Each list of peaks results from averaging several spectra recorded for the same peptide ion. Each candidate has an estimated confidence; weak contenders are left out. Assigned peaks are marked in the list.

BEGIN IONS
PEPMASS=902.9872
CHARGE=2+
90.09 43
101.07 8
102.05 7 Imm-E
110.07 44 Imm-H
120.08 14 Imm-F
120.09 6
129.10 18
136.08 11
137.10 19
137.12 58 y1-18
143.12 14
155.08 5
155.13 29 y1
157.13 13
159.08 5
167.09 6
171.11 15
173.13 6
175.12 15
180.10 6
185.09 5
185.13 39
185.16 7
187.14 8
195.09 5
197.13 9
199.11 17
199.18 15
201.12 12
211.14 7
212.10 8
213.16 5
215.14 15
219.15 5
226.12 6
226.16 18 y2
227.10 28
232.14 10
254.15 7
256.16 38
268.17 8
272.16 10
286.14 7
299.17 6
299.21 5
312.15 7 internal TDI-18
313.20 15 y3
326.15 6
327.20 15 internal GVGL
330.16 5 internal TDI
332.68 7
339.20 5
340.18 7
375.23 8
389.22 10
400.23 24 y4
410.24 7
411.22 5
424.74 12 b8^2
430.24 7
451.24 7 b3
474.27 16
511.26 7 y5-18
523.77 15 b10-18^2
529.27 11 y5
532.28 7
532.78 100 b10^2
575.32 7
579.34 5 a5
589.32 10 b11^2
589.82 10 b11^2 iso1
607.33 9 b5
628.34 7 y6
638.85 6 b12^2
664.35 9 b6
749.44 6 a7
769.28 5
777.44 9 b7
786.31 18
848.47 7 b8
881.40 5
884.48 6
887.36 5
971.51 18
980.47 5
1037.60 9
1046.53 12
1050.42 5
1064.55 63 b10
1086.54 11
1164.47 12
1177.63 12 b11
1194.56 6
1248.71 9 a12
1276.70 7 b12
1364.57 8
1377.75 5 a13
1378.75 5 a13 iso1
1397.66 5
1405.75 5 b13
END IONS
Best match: R[Label:13C(6)15N(4)]FHGVGLATDIVESSAK[Label:13C(6)15N(2)]
P(correct): 99%
Explained intensity: 45%
Cleavages seen: 12 of 16
From protein: 2-isopropylmalate synthase (leuA, P09151)
Position in protein: 474-490
Organism: Escherichia coli

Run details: Sample species: Escherichia coli. Which fragmentation method? HCD.